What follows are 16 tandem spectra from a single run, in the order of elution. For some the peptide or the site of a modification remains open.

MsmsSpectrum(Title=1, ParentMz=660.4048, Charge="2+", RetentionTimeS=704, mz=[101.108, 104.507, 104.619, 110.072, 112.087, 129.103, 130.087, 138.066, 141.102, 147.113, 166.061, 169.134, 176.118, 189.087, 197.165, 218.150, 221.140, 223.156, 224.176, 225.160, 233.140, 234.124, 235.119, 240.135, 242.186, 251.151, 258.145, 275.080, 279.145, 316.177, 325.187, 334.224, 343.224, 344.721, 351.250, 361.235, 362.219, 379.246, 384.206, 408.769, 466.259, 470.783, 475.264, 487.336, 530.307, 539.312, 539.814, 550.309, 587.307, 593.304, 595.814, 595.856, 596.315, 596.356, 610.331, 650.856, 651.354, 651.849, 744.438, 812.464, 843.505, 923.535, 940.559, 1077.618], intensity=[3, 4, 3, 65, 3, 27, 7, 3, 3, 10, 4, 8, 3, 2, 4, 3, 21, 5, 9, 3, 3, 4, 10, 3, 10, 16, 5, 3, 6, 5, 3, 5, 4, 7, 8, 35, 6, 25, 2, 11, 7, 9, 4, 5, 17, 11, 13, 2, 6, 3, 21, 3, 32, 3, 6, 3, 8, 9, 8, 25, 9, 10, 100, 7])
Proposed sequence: KLHPVQERIAK picked at isotope +1 (99%)
Fragment annotation:
a1+	101.11
imm(H)	110.07
imm(R-NH3)	112.09
y1-H2O+	129.10
y1-NH3+	130.09
y1+	147.11
y2+	218.15
int. LH-CO	223.16
b2-H2O+	224.18
b2-NH3+	225.16
int. HP	235.12
b2+	242.19
int. LH	251.15
int. PVQ	325.19
a3+	351.25
b3-H2O+	361.24
b3-NH3+	362.22
b3+	379.25
y8++	470.78
y4+	487.34
y9-H2O++	530.31
y9++	539.31
y9++ isotope	539.81
y10++	595.86
y10++ isotope	596.36
int. PVQER	610.33
y6+	744.44
y7+	843.51
y8-NH3+	923.54
y8+	940.56
y9+	1077.62

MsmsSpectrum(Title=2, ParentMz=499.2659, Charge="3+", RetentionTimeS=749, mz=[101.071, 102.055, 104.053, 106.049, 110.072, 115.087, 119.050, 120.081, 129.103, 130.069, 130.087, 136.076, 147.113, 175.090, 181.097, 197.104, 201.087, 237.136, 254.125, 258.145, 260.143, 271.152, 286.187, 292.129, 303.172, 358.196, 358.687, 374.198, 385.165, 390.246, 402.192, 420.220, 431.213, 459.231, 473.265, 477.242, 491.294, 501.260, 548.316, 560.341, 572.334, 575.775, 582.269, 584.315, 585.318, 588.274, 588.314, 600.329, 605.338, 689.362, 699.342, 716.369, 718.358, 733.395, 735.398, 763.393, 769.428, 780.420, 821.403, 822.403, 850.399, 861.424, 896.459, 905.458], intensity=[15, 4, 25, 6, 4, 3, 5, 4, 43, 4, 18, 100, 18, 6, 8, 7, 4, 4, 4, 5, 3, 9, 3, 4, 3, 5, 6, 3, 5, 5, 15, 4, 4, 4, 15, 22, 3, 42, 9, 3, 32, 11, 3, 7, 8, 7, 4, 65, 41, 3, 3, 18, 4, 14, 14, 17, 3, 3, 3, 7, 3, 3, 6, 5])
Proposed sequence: [Carbamidomethyl]-GRMVVYQGGTSRK (75%)
Fragment annotation:
imm(Q)	101.07
imm(M)	104.05
y1-H2O+	129.10
y1-NH3+	130.09
imm(Y)	136.08
y1+	147.11
b2-NH3+	254.13
b2+	271.15
y2-NH3+	286.19
int. YQ	292.13
y6++	303.17
y7-H2O++	358.20
y7-NH3++	358.69
a3+	374.20
b3-NH3+	385.17
y3+	390.25
b3+	402.19
a4+	473.27
y4+	491.29
b4+	501.26
y5+	548.32
a5+	572.33
y6-NH3+	588.31
b5+	600.33
y6+	605.34
y7-NH3+	716.37
y7+	733.40
a6+	735.40
b6+	763.39
y8+	896.46

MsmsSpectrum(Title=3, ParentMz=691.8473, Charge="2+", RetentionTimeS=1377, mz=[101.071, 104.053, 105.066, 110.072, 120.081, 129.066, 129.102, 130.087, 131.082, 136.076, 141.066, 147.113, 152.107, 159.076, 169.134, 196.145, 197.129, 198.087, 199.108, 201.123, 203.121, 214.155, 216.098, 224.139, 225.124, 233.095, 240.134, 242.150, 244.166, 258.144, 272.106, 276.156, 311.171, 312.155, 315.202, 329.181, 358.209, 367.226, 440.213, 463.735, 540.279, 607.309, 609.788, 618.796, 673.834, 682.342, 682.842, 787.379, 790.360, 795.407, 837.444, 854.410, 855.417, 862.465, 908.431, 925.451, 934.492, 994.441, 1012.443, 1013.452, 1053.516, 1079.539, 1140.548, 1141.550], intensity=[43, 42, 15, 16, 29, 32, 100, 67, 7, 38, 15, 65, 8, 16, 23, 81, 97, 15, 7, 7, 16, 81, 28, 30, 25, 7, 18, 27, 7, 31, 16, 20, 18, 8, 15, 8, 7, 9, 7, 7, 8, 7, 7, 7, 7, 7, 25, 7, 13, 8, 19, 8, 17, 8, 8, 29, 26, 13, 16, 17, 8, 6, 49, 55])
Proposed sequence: QLSQAQRMYEK picked at isotope +1 (99%)
Fragment annotation:
a1+	101.07
imm(M)	104.05
y1-H2O+	129.10
y1-NH3+	130.09
imm(Y)	136.08
y1+	147.11
int. SQ-H2O	198.09
int. LS	201.12
a2+	214.16
int. SQ	216.10
b2-H2O+	224.14
b2-NH3+	225.12
b2+	242.15
y2-H2O+	258.14
y2+	276.16
b3-H2O+	311.17
b3-NH3+	312.16
b3+	329.18
b4-NH3+	440.21
b10-NH3++	609.79
precursor-H2O++	682.34
precursor-NH3++	682.84
b7-NH3+	795.41
y7-NH3+	908.43
y7+	925.45
y8+	1053.52
y9+	1140.55
y9+ isotope	1141.55

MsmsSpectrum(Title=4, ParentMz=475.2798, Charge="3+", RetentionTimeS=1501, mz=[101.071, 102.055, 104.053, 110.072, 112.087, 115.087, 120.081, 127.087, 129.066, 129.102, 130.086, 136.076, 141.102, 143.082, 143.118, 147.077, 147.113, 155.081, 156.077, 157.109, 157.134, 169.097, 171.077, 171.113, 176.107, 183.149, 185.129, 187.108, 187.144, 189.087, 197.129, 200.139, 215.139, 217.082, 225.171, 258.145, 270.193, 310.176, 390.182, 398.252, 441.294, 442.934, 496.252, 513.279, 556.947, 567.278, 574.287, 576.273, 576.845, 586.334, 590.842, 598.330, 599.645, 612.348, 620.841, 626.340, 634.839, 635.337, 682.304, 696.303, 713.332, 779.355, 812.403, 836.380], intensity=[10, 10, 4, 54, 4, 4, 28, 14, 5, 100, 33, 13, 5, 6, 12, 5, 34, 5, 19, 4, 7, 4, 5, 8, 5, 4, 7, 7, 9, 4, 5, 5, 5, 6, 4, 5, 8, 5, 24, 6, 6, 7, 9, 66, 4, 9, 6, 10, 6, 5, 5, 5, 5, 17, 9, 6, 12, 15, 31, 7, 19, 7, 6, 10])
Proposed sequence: KLALELEHERGK picked at isotope +1 (30%); else TTFIRM[Oxidation]LAGRLK picked at isotope +1 (5%)
More than one peptide fits the precursor and some of the fragments.
Fragment annotation (first sequence):
imm(E)	102.06
imm(H)	110.07
imm(R-NH3)	112.09
y1-H2O+	129.10
y1-NH3+	130.09
y1+	147.11
y2-NH3+	187.11
y5+	626.34

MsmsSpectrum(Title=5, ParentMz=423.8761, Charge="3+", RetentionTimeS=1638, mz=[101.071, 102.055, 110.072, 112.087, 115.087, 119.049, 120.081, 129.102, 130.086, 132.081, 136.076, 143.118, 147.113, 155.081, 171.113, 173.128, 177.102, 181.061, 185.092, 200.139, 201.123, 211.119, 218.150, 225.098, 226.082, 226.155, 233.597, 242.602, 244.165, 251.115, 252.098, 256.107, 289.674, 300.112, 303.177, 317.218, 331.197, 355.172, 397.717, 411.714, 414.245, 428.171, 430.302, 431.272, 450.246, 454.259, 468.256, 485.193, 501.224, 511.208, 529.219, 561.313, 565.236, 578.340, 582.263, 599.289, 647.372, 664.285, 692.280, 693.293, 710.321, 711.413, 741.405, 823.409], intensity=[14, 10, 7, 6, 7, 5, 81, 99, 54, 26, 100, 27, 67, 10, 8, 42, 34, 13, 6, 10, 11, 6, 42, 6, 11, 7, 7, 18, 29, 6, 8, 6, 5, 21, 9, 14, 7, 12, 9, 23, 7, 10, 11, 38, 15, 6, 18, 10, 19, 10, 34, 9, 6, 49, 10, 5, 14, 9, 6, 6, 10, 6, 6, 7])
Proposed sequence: C[Pyro-carbamidomethyl]RQTYFARGK (75%)
Fragment annotation:
imm(Q)	101.07
imm(R-NH3)	112.09
imm(F)	120.08
y1-H2O+	129.10
y1-NH3+	130.09
imm(Y)	136.08
y1+	147.11
b4-H2O++	256.11
y5++	289.67
b2+	300.11
y4-NH3+	414.25
b3+	428.17
y4+	431.27
a4+	501.22
b4-H2O+	511.21
b4+	529.22
y5-NH3+	561.31
y5+	578.34
a5+	664.29
b5+	692.28
y6+	741.41

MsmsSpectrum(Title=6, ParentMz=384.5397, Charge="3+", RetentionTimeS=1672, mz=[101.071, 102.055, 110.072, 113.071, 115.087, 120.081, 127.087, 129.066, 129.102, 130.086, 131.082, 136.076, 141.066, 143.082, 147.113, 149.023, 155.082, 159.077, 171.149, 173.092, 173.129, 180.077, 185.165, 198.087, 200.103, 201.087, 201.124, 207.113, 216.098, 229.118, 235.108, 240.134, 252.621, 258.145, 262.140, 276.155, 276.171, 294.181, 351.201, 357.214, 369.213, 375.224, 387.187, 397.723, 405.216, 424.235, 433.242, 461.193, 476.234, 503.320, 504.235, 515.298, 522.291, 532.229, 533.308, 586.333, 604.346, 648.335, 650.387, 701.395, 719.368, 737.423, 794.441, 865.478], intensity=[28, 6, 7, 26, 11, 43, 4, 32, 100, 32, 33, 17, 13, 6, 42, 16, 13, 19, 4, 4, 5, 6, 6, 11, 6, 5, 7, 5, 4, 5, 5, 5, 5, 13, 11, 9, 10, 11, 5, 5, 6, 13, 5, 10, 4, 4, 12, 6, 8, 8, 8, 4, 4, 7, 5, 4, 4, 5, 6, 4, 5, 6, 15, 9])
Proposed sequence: GTGAAGSFKLN[Deamidated]K (99%)
Fragment annotation:
imm(F)	120.08
y1-H2O+	129.10
y1-NH3+	130.09
a2+	131.08
b2-H2O+	141.07
y1+	147.11
b2+	159.08
b3-H2O+	198.09
int. GAA	200.10
b3+	216.10
y2+	262.14
y3-H2O+	357.21
y6++	369.21
y3+	375.22
y7++	397.72
y8-H2O++	424.24
y8++	433.24
y4+	503.32
y5+	650.39
y6+	737.42
y7+	794.44
y8+	865.48

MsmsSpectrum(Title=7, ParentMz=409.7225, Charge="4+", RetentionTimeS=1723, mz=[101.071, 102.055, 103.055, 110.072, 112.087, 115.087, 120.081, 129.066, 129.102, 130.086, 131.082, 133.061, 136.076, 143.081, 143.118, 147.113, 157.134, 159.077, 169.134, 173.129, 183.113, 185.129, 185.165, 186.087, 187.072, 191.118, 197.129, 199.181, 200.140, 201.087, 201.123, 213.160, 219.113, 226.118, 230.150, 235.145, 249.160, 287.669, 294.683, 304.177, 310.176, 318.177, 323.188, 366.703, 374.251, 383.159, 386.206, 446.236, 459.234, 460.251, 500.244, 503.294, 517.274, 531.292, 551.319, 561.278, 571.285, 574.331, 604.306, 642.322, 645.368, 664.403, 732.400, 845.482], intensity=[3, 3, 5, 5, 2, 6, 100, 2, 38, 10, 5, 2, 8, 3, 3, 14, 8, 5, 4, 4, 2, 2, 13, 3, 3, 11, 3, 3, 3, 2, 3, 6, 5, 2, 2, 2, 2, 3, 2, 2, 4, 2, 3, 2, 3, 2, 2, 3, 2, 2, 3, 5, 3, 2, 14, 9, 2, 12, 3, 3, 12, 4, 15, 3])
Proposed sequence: FAAKGEGQLSAAERAK picked at isotope +2 (99%)
Fragment annotation:
imm(Q)	101.07
imm(E)	102.06
imm(R-NH3)	112.09
int. AA-CO	115.09
imm(F)	120.08
y1-H2O+	129.10
y1-NH3+	130.09
int. SA-CO	131.08
int. AA	143.08
y1+	147.11
int. SA	159.08
int. GQ	186.09
int. GE	187.07
a2+	191.12
y2-H2O+	200.14
int. AE	201.09
y2-NH3+	201.12
b2+	219.11
y5++	287.67
y6++	323.19
y7++	366.70
y3+	374.25
int. AKGE	386.21
y4+	503.29
y5+	574.33
b6+	604.31
y6+	645.37
y7+	732.40
y8+	845.48

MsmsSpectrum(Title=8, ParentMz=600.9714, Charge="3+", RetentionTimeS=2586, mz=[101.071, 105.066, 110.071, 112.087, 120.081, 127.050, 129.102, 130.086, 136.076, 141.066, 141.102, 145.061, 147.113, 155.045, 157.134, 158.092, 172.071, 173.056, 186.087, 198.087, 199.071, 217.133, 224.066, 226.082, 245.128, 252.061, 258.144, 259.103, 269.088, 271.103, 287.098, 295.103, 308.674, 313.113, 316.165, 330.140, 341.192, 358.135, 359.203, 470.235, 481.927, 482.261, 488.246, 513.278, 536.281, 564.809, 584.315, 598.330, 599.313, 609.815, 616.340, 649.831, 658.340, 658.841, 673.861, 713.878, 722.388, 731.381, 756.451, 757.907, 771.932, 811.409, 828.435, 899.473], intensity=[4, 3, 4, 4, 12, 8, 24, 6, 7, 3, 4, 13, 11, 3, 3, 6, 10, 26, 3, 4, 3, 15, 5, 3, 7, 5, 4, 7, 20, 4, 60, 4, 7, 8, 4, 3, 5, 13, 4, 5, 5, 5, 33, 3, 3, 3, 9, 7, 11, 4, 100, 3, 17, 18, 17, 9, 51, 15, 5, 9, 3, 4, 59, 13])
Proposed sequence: N[Deamidated]GNAPFAQRIDPSREK (80%); else NGN[Deamidated]APFAQRIDPSREK (20%)
The peaks do not settle the modification site.
Fragment annotation (first sequence):
imm(Q)	101.07
imm(R-NH3)	112.09
imm(F)	120.08
y1-H2O+	129.10
y1-NH3+	130.09
a2+	145.06
y1+	147.11
b2-H2O+	155.05
int. NA-CO	158.09
int. GN	172.07
b2+	173.06
int. NA	186.09
int. PF-CO	217.13
int. PF	245.13
y2-H2O+	258.14
a3+	259.10
b3-H2O+	269.09
b3+	287.10
y5++	308.67
int. APF	316.17
a4+	330.14
int. PSR	341.19
b4+	358.14
int. PSRE	470.24
int. QRID	513.28
y9++	564.81
y5-H2O+	598.33
y5-NH3+	599.31
y5+	616.34
y11++	673.86
y12-NH3++	713.88
y12++	722.39
y13++	757.91

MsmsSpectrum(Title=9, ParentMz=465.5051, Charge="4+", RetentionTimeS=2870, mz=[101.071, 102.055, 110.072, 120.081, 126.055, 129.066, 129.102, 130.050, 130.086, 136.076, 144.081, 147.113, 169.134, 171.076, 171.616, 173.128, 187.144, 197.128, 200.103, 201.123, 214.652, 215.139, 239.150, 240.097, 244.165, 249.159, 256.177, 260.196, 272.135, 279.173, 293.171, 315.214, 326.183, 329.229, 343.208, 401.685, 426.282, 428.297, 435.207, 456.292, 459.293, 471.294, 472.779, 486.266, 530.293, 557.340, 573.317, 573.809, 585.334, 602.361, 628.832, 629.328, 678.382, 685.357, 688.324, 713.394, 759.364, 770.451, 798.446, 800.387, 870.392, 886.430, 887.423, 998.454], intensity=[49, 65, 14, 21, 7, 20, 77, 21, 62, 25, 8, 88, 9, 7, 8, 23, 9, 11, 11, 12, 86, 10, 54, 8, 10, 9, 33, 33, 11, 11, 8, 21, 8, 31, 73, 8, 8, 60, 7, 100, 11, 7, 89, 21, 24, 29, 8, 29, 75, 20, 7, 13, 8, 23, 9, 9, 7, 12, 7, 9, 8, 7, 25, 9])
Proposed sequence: VRSLEQSN[Deamidated]SRLEAQIK (98%)
Fragment annotation:
imm(Q)	101.07
imm(E)	102.06
b2-NH3++	120.08
y1-H2O+	129.10
y1-NH3+	130.09
y1+	147.11
int. SL-CO	173.13
int. AQ	200.10
int. SL	201.12
b2-NH3+	239.15
b2+	256.18
y2+	260.20
b5++	293.17
a3+	315.21
b3-NH3+	326.18
b3+	343.21
a4+	428.30
b4+	456.29
y4+	459.29
y8++	472.78
int. RSLE	486.27
y9++	530.29
a5+	557.34
y10++	573.81
b5+	585.33
y11-H2O++	628.83
y11-NH3++	629.33
b6+	713.39

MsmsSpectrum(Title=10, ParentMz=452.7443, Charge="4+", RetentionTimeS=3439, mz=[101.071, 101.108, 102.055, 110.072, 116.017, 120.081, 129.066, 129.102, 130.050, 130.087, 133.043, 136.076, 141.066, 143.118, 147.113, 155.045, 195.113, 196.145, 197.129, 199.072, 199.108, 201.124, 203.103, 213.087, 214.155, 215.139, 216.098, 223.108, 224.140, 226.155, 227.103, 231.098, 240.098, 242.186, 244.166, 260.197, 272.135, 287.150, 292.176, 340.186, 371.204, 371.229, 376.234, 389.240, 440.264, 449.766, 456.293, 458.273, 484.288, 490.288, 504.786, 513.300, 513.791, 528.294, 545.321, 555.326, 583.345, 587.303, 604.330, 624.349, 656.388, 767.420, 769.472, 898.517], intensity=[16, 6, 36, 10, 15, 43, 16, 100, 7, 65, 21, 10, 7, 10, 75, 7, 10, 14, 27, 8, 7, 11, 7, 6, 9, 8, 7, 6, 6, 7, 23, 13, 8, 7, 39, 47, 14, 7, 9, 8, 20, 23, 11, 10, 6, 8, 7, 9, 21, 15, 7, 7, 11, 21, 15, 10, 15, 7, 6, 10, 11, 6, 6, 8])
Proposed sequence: QLFRKLEQC[Carbamidomethyl]NTELK picked at isotope +1 (99%)
Fragment annotation:
a1+	101.07
imm(K)	101.11
imm(E)	102.06
imm(F)	120.08
y1-H2O+	129.10
y1-NH3+	130.09
imm(C(cam))	133.04
y1+	147.11
int. TE-CO	203.10
int. TE-H2O	213.09
a2+	214.16
int. NT	216.10
b2-H2O+	224.14
int. TE	231.10
y2-H2O+	242.19
y2+	260.20
b3-H2O+	371.20
y3-H2O+	371.23
y3+	389.24
b7++	458.27
y4+	490.29
b8-H2O++	513.30
b8-NH3++	513.79
b4-NH3+	528.29
b4+	545.32
y5-NH3+	587.30
y5+	604.33
b5-NH3+	656.39
b6-NH3+	769.47
b7-NH3+	898.52

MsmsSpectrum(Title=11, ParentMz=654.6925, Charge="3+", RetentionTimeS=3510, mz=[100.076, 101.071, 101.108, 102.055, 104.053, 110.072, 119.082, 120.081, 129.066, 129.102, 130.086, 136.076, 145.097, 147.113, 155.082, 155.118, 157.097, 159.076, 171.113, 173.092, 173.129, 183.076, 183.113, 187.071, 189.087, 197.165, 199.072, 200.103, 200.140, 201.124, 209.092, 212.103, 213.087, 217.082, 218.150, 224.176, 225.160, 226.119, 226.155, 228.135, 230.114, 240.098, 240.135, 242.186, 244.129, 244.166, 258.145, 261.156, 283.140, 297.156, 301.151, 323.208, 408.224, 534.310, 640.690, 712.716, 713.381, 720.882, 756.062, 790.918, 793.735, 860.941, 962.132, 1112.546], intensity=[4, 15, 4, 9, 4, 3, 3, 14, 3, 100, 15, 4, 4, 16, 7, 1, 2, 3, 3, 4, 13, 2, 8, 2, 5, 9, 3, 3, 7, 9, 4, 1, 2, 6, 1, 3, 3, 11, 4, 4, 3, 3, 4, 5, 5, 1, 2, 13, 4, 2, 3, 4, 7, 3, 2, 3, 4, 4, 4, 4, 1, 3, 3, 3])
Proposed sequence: KLSISEQNAQRANLFNK picked at isotope +1 (90%)
Fragment annotation:
imm(Q)	101.07
a1+	101.11
imm(E)	102.06
imm(F)	120.08
y1-H2O+	129.10
y1-NH3+	130.09
y1+	147.11
b2-H2O+	224.18
b2-NH3+	225.16
b2+	242.19
y2-NH3+	244.13
y2+	261.16
y3+	408.22
b13++	720.88

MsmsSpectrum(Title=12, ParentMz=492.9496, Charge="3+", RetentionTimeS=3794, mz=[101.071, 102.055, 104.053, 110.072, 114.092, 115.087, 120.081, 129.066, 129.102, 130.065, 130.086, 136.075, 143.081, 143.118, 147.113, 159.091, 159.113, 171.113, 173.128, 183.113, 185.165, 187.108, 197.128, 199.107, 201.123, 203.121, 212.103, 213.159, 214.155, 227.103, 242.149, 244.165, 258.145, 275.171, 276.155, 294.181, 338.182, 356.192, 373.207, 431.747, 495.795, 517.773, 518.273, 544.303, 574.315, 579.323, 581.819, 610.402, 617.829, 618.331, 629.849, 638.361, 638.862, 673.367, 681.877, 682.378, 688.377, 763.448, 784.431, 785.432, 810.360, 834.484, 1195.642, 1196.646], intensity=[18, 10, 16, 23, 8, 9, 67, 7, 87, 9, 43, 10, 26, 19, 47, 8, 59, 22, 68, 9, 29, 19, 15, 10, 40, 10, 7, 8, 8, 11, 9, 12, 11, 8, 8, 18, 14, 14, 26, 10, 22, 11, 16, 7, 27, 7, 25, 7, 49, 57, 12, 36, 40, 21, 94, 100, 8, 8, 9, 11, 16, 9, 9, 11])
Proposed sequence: ISLGDRAAIFREK picked at isotope +1 (99%)
Fragment annotation:
imm(E)	102.06
imm(F)	120.08
y1-H2O+	129.10
y1-NH3+	130.09
y1+	147.11
a2+	173.13
b2-H2O+	183.11
b2+	201.12
y2-H2O+	258.15
y2+	276.16
y8++	495.80
y9-H2O++	544.30
y4+	579.32
y10++	581.82
y11-NH3++	629.85
y11++	638.36
y11++ isotope	638.86
y12-NH3++	673.37
y12++	681.88
y12++ isotope	682.38
y6+	763.45
b8+	784.43
b8+ isotope	785.43
y7+	834.48

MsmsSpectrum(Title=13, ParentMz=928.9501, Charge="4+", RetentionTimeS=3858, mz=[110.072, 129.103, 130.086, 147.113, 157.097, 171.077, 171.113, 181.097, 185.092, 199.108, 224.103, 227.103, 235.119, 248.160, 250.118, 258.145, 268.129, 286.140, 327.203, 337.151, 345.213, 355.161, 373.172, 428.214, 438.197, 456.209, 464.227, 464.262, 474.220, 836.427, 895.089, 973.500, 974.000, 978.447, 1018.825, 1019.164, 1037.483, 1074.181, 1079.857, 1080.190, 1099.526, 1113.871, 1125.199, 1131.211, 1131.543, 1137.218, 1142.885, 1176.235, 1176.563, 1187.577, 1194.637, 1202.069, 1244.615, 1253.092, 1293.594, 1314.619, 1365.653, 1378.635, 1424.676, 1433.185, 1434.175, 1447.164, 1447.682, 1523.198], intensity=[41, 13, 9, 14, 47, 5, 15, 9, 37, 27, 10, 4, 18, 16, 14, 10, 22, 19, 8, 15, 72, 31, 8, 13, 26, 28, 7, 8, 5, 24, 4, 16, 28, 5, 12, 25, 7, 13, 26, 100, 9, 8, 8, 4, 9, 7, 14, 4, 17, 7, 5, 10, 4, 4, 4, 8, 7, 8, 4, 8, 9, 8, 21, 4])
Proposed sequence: SPTSTPSPGRC[Carbamidomethyl]PPEQGEPLNERINC[Carbamidomethyl]IPEQHPTK picked at isotope +2 (90%)
Fragment annotation:
imm(H)	110.07
y1-H2O+	129.10
y1-NH3+	130.09
y1+	147.11
a2+	157.10
int. PT-CO	171.11
int. PT-H2O	181.10
b2+	185.09
int. PT	199.11
int. PE	227.10
int. HP	235.12
y2+	248.16
a3+	258.15
b3-H2O+	268.13
b3+	286.14
y3-H2O+	327.20
y3+	345.21
b4-H2O+	355.16
b4+	373.17
b5-H2O+	456.21
int. QHPT	464.23
y4-H2O+	464.26
b5+	474.22
y7+	836.43
y16++	973.50
y16++ isotope	974.00
y28+++	1079.86
y28+++ isotope	1080.19
y31+++	1176.24
y31+++ isotope	1176.56

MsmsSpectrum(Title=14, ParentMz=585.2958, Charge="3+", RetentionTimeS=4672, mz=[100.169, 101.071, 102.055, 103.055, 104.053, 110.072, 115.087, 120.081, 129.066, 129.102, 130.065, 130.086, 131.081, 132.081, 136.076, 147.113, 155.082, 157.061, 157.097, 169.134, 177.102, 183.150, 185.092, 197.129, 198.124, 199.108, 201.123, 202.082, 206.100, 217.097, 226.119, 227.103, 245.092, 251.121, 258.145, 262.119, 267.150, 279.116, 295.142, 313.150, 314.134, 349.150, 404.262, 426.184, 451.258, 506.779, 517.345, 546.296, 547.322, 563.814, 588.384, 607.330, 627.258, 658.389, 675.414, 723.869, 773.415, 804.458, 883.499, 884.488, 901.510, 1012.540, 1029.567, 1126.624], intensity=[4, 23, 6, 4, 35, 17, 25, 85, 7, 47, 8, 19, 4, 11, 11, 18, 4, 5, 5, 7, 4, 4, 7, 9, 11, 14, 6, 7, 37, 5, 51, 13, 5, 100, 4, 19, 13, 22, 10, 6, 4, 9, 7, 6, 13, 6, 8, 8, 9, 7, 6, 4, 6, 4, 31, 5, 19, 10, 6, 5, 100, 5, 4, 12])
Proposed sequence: MFFNSPQPESAITRK picked at isotope +1 (99%)
Fragment annotation:
imm(Q)	101.07
imm(E)	102.06
imm(M)	104.05
imm(F)	120.08
y1-H2O+	129.10
y1-NH3+	130.09
y1+	147.11
int. SP-CO	157.10
int. SP	185.09
int. PQ-CO	198.12
int. PE-CO	199.11
int. NS	202.08
int. PQ	226.12
int. PE	227.10
a2+	251.12
int. FN	262.12
int. FF-CO	267.15
b2+	279.12
int. FF	295.14
int. SPQ	313.15
int. PES	314.13
int. FNS	349.15
y3+	404.26
b3+	426.18
y8++	451.26
y9-NH3++	506.78
y4+	517.35
y10++	563.81
y5+	588.38
y11++	607.33
b5+	627.26
y6-NH3+	658.39
y6+	675.41
y7+	804.46
y8-H2O+	883.50
y8-NH3+	884.49
y8+	901.51
y9-NH3+	1012.54
y9+	1029.57
y10+	1126.62

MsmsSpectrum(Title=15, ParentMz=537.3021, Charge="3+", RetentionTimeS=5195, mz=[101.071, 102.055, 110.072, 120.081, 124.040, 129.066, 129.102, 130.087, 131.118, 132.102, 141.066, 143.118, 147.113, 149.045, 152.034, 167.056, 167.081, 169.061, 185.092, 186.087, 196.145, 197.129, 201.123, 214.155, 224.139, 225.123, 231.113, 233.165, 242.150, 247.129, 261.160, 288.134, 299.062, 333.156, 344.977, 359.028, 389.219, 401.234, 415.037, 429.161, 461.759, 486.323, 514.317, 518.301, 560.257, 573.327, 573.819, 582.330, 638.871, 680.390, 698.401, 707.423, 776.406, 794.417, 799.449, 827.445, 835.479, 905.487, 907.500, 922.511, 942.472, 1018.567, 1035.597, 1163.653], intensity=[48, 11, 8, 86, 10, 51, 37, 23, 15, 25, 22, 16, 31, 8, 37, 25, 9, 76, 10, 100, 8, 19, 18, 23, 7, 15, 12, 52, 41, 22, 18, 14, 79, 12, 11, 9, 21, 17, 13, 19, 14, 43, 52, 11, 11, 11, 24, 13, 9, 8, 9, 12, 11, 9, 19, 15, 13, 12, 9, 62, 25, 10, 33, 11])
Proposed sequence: GQFLQLSQYRQLK picked at isotope +1 (99%)
Fragment annotation:
imm(Q)	101.07
imm(F)	120.08
y1-H2O+	129.10
y1-NH3+	130.09
y1+	147.11
b2-NH3+	169.06
b2+	186.09
b3+	333.16
int. QFL	389.22
y7++	461.76
y8++	518.30
y9-H2O++	573.33
y9-NH3++	573.82
y9++	582.33
y10++	638.87
y5+	707.42
y6+	835.48
y7-NH3+	905.49
y7+	922.51
y8-NH3+	1018.57
y8+	1035.60
y9+	1163.65

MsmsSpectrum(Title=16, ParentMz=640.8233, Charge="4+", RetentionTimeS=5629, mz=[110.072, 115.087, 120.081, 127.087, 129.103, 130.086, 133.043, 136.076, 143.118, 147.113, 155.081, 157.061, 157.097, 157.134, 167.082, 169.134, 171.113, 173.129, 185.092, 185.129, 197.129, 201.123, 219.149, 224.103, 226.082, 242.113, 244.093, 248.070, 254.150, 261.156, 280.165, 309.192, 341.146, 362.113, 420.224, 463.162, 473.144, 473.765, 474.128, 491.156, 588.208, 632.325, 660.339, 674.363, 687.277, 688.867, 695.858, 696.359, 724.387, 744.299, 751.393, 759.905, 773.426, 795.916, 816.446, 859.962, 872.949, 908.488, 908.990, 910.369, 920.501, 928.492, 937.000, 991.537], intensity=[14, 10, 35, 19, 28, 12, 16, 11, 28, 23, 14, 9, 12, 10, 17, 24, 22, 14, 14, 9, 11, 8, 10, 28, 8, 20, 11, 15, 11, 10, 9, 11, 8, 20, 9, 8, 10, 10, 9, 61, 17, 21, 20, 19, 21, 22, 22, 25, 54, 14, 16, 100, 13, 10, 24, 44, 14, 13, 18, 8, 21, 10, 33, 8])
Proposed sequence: C[Carbamidomethyl]SNEPVGPSIAALTSEERTRWAK picked at isotope +1 (99%)
Fragment annotation:
int. GP-CO	127.09
y1-H2O+	129.10
y1-NH3+	130.09
a1+	133.04
y1+	147.11
int. GP	155.08
int. VG	157.10
int. IA-CO	157.13
int. PS-H2O	167.08
int. PV-CO	169.13
int. PS	185.09
int. IA	185.13
int. PV	197.13
y2-NH3+	201.12
int. GPS-H2O	224.10
int. NE-H2O	226.08
int. GPS	242.11
int. NE	244.09
b2+	248.07
int. PVG	254.15
int. NEP	341.15
b3+	362.11
a4+	463.16
b4-H2O+	473.14
y7++	473.77
b4-NH3+	474.13
b4+	491.16
b5+	588.21
y10++	632.33
b6+	687.28
y11++	688.87
y12++	724.39
b7+	744.30
y13-NH3++	751.39
y13++	759.91
y14++	816.45
y15++	859.96
y16++	908.49
y16++ isotope	908.99
b9-H2O+	910.37
y17-NH3++	928.49
y17++	937.00

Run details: Material from Mus musculus was analysed. Recorded for this sample: fraction: SAX fraction pH 11. Proteolytic enzyme: trypsin. Ions fragmented via HCD.